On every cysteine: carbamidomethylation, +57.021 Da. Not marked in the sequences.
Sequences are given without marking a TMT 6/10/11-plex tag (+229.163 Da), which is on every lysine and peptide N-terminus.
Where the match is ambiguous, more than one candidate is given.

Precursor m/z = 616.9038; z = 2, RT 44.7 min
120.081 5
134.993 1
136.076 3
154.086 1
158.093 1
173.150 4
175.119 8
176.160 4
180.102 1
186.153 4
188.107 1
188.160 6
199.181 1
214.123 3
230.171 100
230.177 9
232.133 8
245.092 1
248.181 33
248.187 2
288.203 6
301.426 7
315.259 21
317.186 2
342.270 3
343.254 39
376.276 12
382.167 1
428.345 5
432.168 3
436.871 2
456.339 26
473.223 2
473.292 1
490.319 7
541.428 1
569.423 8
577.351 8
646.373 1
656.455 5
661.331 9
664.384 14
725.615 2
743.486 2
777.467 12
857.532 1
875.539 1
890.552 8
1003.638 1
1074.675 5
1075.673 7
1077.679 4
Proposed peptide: LIISSNK, probability 75%; LILSSNK, probability 25%
Observed mass: 1231.793 Da
Explained peaks under the best match: 376.28 (y1), 490.32 (y2), 577.35 (y3), 664.38 (y4), 777.47 (y5), 890.55 (y6), 343.25 (b1), 456.34 (b2), 569.42 (b3), 656.46 (b4), 743.49 (b5), 857.53 (b6), 473.29 (y2-NH3), 646.37 (y4-H2O), 315.26 (a1), 428.35 (a2), 541.43 (a3), 230.17 (tag ion)

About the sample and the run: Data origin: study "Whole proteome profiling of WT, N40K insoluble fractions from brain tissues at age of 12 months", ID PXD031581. This one is from Mus musculus. The sample: run type: fraction series; material: hippocampus; time: 12 months of age; extract: RIPA-insoluble fraction (8 M urea, 2% SDS); tmt mix: wild type and N40K transgenic; fraction: 36. The protein sample was treated with trypsin for digestion. Acquisition: HCD on Q Exactive HF.